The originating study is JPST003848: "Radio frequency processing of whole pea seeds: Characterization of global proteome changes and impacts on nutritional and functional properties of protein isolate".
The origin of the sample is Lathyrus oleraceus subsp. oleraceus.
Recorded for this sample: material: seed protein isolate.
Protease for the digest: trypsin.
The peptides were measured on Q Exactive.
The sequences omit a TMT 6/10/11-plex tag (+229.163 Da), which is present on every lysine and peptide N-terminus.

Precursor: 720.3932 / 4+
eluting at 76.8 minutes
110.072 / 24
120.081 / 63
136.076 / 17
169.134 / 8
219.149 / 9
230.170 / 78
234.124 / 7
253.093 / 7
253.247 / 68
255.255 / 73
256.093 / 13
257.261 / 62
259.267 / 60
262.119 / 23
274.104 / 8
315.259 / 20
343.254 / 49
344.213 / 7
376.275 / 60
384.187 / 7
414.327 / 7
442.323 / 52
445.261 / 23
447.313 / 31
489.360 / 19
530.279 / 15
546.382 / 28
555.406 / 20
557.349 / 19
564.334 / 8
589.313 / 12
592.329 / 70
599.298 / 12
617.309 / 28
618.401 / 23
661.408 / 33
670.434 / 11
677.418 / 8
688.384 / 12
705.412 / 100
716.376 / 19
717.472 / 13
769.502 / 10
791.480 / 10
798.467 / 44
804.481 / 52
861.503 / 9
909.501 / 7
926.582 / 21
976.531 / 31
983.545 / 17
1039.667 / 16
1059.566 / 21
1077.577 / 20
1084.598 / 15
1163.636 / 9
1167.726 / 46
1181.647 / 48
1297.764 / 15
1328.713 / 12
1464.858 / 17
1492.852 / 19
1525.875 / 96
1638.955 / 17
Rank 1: NTFLVGDTLVFNFPTGQHDVAK (confidence 99%)
Mods: only the fixed ones
Calculated mass: 2877.5431 Da
Mass error: +0.2 ppm
Explained intensity: 50%
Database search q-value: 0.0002
Taxon: Pisum sativum
Stretches of unproven order: L9-N12, G16-Q17
Matched peaks:
110.072 / 24 "immonium H"
120.081 / 63 "immonium F"
136.076 / 17 "n/a"
169.134 / 8 "n/a"
219.149 / 9 "n/a"
230.170 / 78 "tag ion"
234.124 / 7 "int FN-CO"
253.093 / 7 "int HD"
253.247 / 68 "n/a"
255.255 / 73 "n/a"
256.093 / 13 "int GDT-H2O"
257.261 / 62 "n/a"
259.267 / 60 "n/a"
262.119 / 23 "int FN"
274.104 / 8 "int GDT"
315.259 / 20 "n/a"
343.254 / 49 "n/a"
344.213 / 7 "b1"
376.275 / 60 "y1"
384.187 / 7 "int PTGQ"
414.327 / 7 "n/a"
442.323 / 52 "n/a"
445.261 / 23 "b2"
447.313 / 31 "y2"
489.360 / 19 "n/a"
530.279 / 15 "n/a"
546.382 / 28 "y3"
555.406 / 20 "n/a"
557.349 / 19 "n/a"
564.334 / 8 "a3"
589.313 / 12 "n/a"
592.329 / 70 "b3"
599.298 / 12 "n/a"
617.309 / 28 "n/a"
618.401 / 23 "n/a"
661.408 / 33 "y4"
670.434 / 11 "n/a"
677.418 / 8 "a4"
688.384 / 12 "b4-NH3"
705.412 / 100 "b4"
716.376 / 19 "n/a"
717.472 / 13 "n/a"
769.502 / 10 "n/a"
791.480 / 10 "n/a"
798.467 / 44 "y5"
804.481 / 52 "b5"
861.503 / 9 "b6"
909.501 / 7 "y6-NH3"
926.582 / 21 "n/a"
976.531 / 31 "b7"
983.545 / 17 "y7"
1039.667 / 16 "n/a"
1059.566 / 21 "b8-H2O"
1077.577 / 20 "b8"
1084.598 / 15 "y8"
1163.636 / 9 "y9-H2O"
1167.726 / 46 "n/a"
1181.647 / 48 "y9"
1297.764 / 15 "n/a"
1328.713 / 12 "y10"
1464.858 / 17 "n/a"
1492.852 / 19 "n/a"
1525.875 / 96 "n/a"
1638.955 / 17 "n/a"